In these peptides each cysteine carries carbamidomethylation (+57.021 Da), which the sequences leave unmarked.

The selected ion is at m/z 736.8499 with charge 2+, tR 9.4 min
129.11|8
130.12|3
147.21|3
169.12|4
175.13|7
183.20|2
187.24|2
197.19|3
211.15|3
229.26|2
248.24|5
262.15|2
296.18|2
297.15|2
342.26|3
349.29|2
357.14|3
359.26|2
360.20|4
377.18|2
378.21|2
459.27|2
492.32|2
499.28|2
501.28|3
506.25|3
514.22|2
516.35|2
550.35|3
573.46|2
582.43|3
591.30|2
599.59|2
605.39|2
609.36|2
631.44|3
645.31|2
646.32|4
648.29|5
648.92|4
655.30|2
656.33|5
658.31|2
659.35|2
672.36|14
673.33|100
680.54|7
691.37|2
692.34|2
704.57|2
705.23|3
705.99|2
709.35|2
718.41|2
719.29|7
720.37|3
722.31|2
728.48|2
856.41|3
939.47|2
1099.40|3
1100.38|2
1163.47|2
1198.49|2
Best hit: IPVCM(ox)HNVEETK
How sure: 0.99
Modifications: oxidation on M5
Formula: C61H101N17O21S2
Intensity explained: 18%
Species: Escherichia coli
Neutral mass: 1471.685 Da
Order not fixed by the main ion series: C4-M5, N7-V8
Fragment ions:
129.11|8 y1-H2O+
130.12|3 ?
147.21|3 y1+
169.12|4 ?
175.13|7 ?
183.20|2 a2+
187.24|2 ?
197.19|3 ?
211.15|3 b2+
229.26|2 ?
248.24|5 y2+
262.15|2 ?
296.18|2 ?
297.15|2 ?
342.26|3 ?
349.29|2 ?
357.14|3 ?
359.26|2 y3-H2O+
360.20|4 ?
377.18|2 y3+
378.21|2 ?
459.27|2 ?
492.32|2 ?
499.28|2 ?
501.28|3 ?
506.25|3 y4+
514.22|2 ?
516.35|2 ?
550.35|3 ?
573.46|2 ?
582.43|3 y9++
591.30|2 ?
599.59|2 ?
605.39|2 ?
609.36|2 ?
631.44|3 ?
645.31|2 ?
646.32|4 ?
648.29|5 ?
648.92|4 ?
655.30|2 ?
656.33|5 ?
658.31|2 ?
659.35|2 ?
672.36|14 ?
673.33|100 ?
680.54|7 y11++
691.37|2 ?
692.34|2 ?
704.57|2 ?
705.23|3 ?
705.99|2 ?
709.35|2 ?
718.41|2 ?
719.29|7 y6+
720.37|3 y6+ 13C
722.31|2 ?
728.48|2 ?
856.41|3 y7+
939.47|2 ?
1099.40|3 ?
1100.38|2 ?
1163.47|2 ?
1198.49|2 ?

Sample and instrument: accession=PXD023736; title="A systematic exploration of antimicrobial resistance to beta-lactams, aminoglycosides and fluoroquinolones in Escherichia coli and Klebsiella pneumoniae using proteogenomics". Sample from Escherichia coli. Experimental condition: material: cell pellet; medium: Mueller-Hinton II broth; time: overnight culture. The peptides come from proteins digested with trypsin. Run on Orbitrap Fusion Lumos, fragmented with HCD. Low-resolution MS/MS; allow 0.5 m/z on fragment masses.